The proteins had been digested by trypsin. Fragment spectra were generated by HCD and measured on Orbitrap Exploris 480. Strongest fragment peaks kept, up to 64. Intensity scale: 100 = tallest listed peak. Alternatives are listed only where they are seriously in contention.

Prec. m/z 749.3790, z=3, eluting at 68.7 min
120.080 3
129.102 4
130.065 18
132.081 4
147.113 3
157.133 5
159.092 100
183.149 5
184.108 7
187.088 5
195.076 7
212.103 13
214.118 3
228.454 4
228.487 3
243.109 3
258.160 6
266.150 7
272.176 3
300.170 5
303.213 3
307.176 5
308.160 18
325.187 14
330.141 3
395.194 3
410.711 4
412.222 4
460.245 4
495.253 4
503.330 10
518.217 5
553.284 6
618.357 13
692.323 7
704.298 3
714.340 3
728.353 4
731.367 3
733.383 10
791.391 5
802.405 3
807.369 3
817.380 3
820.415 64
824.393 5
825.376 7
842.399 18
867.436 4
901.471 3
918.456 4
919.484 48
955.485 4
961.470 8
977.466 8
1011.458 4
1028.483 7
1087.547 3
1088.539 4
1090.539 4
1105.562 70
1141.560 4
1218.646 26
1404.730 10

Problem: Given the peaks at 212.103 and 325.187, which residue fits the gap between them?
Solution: The gap comes to 113.084. The residue that fits is leucine or isoleucine (L/I), residue mass 113.084.

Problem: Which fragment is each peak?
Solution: 147.11 -> y1, 303.21 -> y2, 503.33 -> y4, 618.36 -> y5, 733.38 -> y6, 820.42 -> y7, 410.71 -> y7++, 919.48 -> y8, 460.25 -> y8++, 1105.56 -> y9, 553.28 -> y9++, 1218.65 -> y10, 1404.73 -> y11, 867.44 -> y14++, 961.47 -> y16++, 212.10 -> b2, 325.19 -> b3, 412.22 -> b4, 714.34 -> b7, 842.40 -> b8, 1028.48 -> b9, 1141.56 -> b10, 129.10 -> y1-H2O, 802.41 -> y7-H2O, 901.47 -> y8-H2O, 1087.55 -> y9-H2O, 1088.54 -> y9-NH3, 195.08 -> b2-NH3, 307.18 -> b3-H2O, 308.16 -> b3-NH3, 395.19 -> b4-NH3, 495.25 -> b5-H2O, 824.39 -> b8-H2O, 825.38 -> b8-NH3, 1011.46 -> b9-NH3, 184.11 -> a2, 243.11 -> NQ internal, 272.18 -> WL-CO internal, 300.17 -> WL internal, 330.14 -> SNQ internal, 159.09 -> immonium W

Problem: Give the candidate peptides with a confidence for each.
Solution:
#1 NPLSTSNQWLWVSDDTVRK (99%)

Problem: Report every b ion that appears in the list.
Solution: b2, b3, b4, b7, b8, b9 and b10.

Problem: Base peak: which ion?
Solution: Peak m/z 159.092 -> immonium W: the immonium ion of tryptophan.

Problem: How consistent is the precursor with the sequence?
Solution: m/z (calc) = 749.3782; error = +1.1 ppm.

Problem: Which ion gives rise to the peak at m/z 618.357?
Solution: Ion: y5. m/z: 618.357. Corresponds to the last 5 residues (DTVRK), charge 1+.